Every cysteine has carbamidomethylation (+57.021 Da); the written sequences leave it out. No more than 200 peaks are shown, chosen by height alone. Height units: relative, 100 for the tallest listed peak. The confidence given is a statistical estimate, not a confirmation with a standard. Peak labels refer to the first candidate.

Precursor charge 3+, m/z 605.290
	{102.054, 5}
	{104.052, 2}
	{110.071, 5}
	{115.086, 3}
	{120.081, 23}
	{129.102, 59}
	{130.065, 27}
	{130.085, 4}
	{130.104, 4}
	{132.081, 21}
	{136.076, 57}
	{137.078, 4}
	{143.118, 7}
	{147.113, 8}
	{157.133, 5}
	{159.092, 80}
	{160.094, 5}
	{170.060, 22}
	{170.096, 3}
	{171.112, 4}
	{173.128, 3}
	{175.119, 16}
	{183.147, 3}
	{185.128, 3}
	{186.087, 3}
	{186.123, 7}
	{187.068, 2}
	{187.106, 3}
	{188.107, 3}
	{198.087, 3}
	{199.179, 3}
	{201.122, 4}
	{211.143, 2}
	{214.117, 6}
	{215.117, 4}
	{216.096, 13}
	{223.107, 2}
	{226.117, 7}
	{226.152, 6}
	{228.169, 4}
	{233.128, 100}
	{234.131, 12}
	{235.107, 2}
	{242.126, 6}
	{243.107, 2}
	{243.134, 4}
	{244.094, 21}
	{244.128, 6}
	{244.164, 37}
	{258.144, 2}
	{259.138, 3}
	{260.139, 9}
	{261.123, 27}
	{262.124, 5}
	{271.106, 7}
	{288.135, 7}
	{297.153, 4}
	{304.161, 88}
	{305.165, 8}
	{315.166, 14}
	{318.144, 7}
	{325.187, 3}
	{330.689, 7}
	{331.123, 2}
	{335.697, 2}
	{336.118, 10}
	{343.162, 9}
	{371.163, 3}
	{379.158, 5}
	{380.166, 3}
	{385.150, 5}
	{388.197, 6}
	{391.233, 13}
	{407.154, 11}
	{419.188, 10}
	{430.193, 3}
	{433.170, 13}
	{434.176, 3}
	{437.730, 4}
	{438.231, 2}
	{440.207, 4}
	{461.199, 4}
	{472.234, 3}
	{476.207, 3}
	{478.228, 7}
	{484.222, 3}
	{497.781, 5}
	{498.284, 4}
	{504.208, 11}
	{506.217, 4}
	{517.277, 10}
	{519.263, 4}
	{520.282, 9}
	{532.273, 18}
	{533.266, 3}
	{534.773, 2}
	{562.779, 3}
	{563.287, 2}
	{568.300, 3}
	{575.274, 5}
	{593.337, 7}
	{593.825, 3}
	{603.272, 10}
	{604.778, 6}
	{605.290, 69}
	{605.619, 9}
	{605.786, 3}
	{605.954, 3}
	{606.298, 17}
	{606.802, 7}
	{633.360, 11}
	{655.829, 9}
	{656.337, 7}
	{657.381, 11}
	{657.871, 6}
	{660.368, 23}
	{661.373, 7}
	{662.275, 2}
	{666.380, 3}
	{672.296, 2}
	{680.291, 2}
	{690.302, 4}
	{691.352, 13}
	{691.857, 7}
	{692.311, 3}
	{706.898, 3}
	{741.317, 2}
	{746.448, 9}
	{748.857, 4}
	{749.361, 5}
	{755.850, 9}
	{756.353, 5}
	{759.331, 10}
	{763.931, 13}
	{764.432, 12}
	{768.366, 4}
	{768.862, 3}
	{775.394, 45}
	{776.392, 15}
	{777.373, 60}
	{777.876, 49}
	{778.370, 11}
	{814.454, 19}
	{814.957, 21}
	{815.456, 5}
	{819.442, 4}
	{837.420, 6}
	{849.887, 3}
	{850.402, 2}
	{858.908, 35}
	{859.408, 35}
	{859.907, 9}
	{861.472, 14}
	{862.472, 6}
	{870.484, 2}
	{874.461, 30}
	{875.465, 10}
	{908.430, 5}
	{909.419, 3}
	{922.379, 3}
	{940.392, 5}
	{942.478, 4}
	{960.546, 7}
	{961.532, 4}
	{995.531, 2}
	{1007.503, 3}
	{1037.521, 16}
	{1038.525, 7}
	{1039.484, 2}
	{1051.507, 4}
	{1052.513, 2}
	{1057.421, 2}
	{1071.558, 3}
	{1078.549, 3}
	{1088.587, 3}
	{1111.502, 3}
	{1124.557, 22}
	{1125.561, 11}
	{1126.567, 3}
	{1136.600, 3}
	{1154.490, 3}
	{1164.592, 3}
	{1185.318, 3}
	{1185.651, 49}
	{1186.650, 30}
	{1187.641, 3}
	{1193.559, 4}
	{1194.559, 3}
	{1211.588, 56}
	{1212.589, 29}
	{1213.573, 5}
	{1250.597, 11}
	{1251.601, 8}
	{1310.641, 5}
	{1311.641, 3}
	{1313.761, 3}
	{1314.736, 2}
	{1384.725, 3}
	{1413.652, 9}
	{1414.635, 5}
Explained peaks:
ion	m/z
y1 +R	175.12
y2 +E	304.16
y3 +D	419.19
y4 +L	532.27
y5 +K	660.37
y5++	330.69
y6 +D	775.39
y6++	388.20
y7 +V	874.46
y7++	437.73
y8 +Y	1037.52
y8++	519.26
y9 +S	1124.56
y9++	562.78
y10 +S	1211.59
y11 +V	1310.64
y11++	655.83
y12++ +A	691.35
y13++ +D	748.86
y14++ +G	777.37
y15++ +Y	858.91
b2 +PY	261.12
b3 +G	318.14
b4 +D	433.17
b5 +A	504.21
b6 +V	603.27
b7 +S	690.30
b9 +SY	940.39
b10 +V	1039.48
b11 +D	1154.49
b14++ +KLD	755.85
y10-H2O	1193.56
y14-H2O++	768.37
y15-H2O++	849.89
y15-NH3++	850.40
b7-H2O	672.30
b8-H2O	759.33
b9-H2O	922.38
a2	233.13
precursor+++	605.29
internal AV-CO	143.12
internal AV	171.11
internal VS	187.11
internal GDA	244.09
internal DK	244.13
internal AVS	258.14
internal YGD	336.12
internal GDAV	343.16
internal YGDA	407.15
immonium E	102.05
immonium Y	136.08
immonium Y 13C	137.08
a2 13C	234.13
b2 13C	262.12
y2 13C	305.17
b4 13C	434.18
y7++ 13C	438.23
precursor+++ 13C	605.62
precursor+++ 13C2	605.95
y5 13C	661.37
y12++ 13C	691.86
y13++ 13C	749.36
b14++ 13C	756.35
y14-H2O++ 13C	768.86
y6 13C	776.39
y14++ 13C	777.88
y15++ 13C	859.41
y15++ 13C2	859.91
y7 13C	875.47
y8 13C	1038.53
y9 13C	1125.56
y9 13C2	1126.57
y10-H2O 13C	1194.56
y10 13C	1212.59
y11 13C	1311.64
Possible identities:
1) PYGDAVSSYVDKLDER [secure]
Modifications: none | Formula: C79H120N20O29 | Calculated mass: 1812.8530 Da | Explained intensity: 55% | Bonds covered: 15 of 15 | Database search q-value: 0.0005 | Neutral mass: 1812.848 Da

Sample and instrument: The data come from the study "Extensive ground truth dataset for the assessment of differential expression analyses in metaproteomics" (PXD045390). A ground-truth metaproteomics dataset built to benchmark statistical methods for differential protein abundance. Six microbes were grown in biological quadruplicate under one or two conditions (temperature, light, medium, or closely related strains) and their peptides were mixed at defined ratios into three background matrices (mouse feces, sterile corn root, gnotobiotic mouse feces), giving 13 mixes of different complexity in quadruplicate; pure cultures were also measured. Proteolytic enzyme: trypsin. Peptides were fragmented with HCD and the spectra were recorded on Orbitrap Exploris 480.